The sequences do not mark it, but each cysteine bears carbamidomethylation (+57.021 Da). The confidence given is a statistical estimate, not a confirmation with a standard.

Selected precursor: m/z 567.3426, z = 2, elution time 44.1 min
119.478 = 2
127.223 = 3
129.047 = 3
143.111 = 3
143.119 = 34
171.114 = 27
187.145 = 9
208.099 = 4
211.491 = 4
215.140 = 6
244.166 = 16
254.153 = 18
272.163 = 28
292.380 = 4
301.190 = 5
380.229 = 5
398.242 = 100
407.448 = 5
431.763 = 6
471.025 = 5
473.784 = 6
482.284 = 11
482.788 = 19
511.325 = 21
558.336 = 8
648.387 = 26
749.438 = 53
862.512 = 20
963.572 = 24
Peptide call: GLTLTHLPGPK
Conf.: 99%
Modified residues: none | Molecular formula: C52H88N14O14 | Error: +9.0 ppm | Intensity explained: 88% | Bonds covered: 8 of 10 | Protein match: 5-hydroxytryptamine receptor 3C (HTR3C, Q8WXA8) | Order not fixed by the main ion series: G1-L2, P10-K11
Assignments:
119.478 = 2 "?"
127.223 = 3 "?"
129.047 = 3 "?"
143.111 = 3 "?"
143.119 = 34 "a2"
171.114 = 27 "b2"
187.145 = 9 "LT-CO internal"
208.099 = 4 "?"
211.491 = 4 "?"
215.140 = 6 "LT internal"
244.166 = 16 "y2"
254.153 = 18 "b3-H2O"
272.163 = 28 "b3"
292.380 = 4 "?"
301.190 = 5 "y3"
380.229 = 5 "y4-H2O"
398.242 = 100 "y4"
407.448 = 5 "?"
431.763 = 6 "y8++"
471.025 = 5 "?"
473.784 = 6 "?"
482.284 = 11 "y9++"
482.788 = 19 "?"
511.325 = 21 "y5"
558.336 = 8 "precursor-H2O++"
648.387 = 26 "y6"
749.438 = 53 "y7"
862.512 = 20 "y8"
963.572 = 24 "y9"

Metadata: Sampled organism(s): Homo sapiens. Frag. method: HCD.